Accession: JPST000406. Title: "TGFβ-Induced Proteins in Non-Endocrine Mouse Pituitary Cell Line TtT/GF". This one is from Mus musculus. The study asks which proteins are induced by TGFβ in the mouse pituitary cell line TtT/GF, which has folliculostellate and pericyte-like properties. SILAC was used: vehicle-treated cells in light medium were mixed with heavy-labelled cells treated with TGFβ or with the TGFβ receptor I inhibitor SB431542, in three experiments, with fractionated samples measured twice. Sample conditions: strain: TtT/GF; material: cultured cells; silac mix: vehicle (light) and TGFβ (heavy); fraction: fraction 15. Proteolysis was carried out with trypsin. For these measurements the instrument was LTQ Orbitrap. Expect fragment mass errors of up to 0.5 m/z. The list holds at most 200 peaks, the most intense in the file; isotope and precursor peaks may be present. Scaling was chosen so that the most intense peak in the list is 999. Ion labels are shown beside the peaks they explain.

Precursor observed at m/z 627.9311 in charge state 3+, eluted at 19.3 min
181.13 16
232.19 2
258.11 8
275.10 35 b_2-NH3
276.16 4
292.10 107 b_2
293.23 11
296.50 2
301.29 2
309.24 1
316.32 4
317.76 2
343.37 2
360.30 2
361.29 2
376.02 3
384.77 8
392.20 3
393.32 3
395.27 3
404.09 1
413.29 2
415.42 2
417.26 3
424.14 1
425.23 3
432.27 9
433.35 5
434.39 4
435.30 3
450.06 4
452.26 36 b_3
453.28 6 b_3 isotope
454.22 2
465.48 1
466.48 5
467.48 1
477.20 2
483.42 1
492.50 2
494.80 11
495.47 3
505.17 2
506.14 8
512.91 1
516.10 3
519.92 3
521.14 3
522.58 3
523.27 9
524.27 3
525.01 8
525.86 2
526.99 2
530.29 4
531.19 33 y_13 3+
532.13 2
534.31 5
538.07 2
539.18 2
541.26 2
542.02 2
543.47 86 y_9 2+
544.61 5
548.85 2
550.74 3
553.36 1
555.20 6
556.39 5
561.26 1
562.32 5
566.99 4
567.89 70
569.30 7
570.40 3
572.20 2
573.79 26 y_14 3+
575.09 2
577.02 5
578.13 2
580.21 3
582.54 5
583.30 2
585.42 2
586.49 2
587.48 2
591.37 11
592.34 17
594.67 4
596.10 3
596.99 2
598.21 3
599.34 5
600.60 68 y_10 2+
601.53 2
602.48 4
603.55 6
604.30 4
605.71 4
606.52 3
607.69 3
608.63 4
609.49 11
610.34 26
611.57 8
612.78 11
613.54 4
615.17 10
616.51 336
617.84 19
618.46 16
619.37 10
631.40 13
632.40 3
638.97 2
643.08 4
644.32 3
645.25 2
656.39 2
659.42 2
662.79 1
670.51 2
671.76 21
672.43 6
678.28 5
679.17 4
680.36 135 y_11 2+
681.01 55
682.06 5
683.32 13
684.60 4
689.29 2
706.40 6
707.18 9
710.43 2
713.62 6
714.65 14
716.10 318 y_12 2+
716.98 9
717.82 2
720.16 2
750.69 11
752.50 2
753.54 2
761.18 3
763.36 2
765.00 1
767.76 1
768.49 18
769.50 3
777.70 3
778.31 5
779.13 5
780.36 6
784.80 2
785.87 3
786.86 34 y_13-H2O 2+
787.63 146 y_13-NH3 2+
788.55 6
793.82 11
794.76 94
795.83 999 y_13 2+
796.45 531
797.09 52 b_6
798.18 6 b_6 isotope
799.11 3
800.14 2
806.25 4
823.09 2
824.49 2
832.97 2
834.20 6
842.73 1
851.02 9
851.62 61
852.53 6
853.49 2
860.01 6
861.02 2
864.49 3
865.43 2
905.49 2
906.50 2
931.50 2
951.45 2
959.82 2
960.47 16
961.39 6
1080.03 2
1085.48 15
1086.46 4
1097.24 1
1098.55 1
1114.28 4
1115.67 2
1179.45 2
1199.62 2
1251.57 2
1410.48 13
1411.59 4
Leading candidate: YQC[+57.0215]AC[+57.0215]NPGYHPTHDR[+6.0201]
Conf.: secure
Competing matches: -
Modifications: carbamidomethylation on C3, carbamidomethylation on C5 and a heavy SILAC label on R15
Calculated monoisotopic mass: 1880.7778 Da
Precursor error: -3.4 ppm
Bond coverage: 6 of 14
Protein match: Fibrillin-1 (Fbn1, Q61554)
Residues: 1180-1194
Organism: Mus musculus
Observed mass: 1880.771 Da